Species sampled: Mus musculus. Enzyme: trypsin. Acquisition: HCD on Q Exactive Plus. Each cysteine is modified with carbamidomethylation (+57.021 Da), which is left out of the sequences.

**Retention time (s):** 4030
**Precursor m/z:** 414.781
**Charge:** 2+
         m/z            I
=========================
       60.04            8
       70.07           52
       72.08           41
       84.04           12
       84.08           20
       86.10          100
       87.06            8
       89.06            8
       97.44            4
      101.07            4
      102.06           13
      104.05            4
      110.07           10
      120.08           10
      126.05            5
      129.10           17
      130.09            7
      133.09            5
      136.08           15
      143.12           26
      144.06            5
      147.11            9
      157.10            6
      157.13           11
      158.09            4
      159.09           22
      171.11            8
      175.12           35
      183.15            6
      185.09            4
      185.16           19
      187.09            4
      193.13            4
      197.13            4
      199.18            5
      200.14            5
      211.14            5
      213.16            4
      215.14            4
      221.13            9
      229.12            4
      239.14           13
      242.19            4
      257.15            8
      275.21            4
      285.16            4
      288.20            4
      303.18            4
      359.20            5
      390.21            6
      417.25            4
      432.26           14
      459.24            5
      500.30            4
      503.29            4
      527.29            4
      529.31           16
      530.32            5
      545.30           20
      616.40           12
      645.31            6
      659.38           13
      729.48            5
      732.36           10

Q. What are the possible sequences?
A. VLDILKK, very likely

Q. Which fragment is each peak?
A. 147.11 = y1, 275.21 = y2, 616.40 = y5, 729.48 = y6, 213.16 = b2, 129.10 = y1-18, 130.09 = y1-17, 185.16 = a2, 72.08 = imm V, 84.08 = imm K-17, 86.10 = imm L/I

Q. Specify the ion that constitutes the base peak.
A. mz=86.10; ion=imm L/I; description=the immonium ion of leucine or isoleucine

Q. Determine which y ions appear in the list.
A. y1, y2, y5 and y6.

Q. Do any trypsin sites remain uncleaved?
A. The number of missed sites is 1: after K6.